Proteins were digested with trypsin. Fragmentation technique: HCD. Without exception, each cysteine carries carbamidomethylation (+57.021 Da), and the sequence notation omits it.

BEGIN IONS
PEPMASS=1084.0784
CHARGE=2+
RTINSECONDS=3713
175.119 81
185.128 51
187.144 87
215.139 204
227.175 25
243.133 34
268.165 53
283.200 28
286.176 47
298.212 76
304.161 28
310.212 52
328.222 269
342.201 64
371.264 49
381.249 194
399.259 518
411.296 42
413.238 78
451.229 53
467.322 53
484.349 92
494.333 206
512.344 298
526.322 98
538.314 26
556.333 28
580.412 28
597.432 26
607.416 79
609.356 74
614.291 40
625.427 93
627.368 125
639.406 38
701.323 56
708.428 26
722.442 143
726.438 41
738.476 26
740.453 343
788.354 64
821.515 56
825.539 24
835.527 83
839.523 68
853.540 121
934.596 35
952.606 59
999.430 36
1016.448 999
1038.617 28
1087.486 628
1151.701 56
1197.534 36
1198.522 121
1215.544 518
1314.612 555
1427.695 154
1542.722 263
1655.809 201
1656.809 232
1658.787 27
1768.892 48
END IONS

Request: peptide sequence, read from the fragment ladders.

Precursor neutral mass is 2166.142 Da (m/z 1084.0784, charge state 2+).

Take water plus a proton (19.018) as the start and read the y series from the C-terminus:
y1 175.119: +156.101 = R
y2 304.161: +129.042 = E
y3 451.229: +147.068 = F
y4 614.291: +163.062 = Y
y5 701.323: +87.032 = S
y6 788.354: +87.031 = S
y8 1016.448: +228.094 = a gap consistent with D + L/I, or E + V, or M + P, or N + N
y9 1087.486: +71.038 = A
y10 1215.544: +128.058 = Q
y11 1314.612: +99.068 = V
y12 1427.695: +113.083 = L/I
y13 1542.722: +115.027 = D
y14 1655.809: +113.087 = L/I
y15 1768.892: +113.083 = L/I
What remains between the final y ion and the whole peptide (MH+)? 398.26 = a gap, left open

In the b series, reading runs from the N-terminus and begins at a proton (1.007):
b2 215.139: +214.132 = a gap consistent with L/I + T
b3 328.222: +113.083 = L/I
b4 399.259: +71.037 = A
b5 512.344: +113.085 = L/I
b6 625.427: +113.083 = L/I
b7 740.453: +115.026 = D
b8 853.540: +113.087 = L/I
b9 952.606: +99.066 = V
b11 1151.701: +199.095 = a gap consistent with A + Q

From these steps alone: [gap 214.132]LALLDLVQA[gap 228.094]SSYFER. Mass does not tell L from I, so L stands for either.

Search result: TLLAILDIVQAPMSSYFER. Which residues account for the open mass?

TL weighs 214.132, for the gap of 214.132.
PM weighs 228.093, for the gap of 228.094.
The whole peptide comes to 2166.139 Da, against 2166.142 measured.

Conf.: 99%
Peak annotations: 1016.448 (y8); 1087.486 (y9); 1314.612 (y11); 1215.544 (y10); 399.259 (b4); 740.453 (b7); 512.344 (b5); 328.222 (b3); 1542.722 (y13); 1656.809 (y14 13C); 494.333 (b5-H2O); 215.139 (b2); 1655.809 (y14); 381.249 (b4-H2O); 1427.695 (y12); 722.442 (b7-H2O); 1198.522 (y10-NH3); 853.540 (b8); 625.427 (b6); 484.349 (a5); 187.144 (a2); 835.527 (b8-H2O); 175.119 (y1); 607.416 (b6-H2O); 413.238 (AILD internal); 298.212 (LLA internal); 342.201 (ILD internal); 788.354 (y6); 952.606 (b9); 1151.701 (b11); 701.323 (y5); 451.229 (y3); 310.212 (b3-H2O); 185.128 (LA internal); 371.264 (a4); 1768.892 (y15); 411.296 (LLAI internal); 614.291 (y4); 1197.534 (y10-H2O); 999.430 (y8-NH3); 934.596 (b9-H2O); 304.161 (y2); 597.432 (a6); 227.175 (LL internal); 825.539 (a8)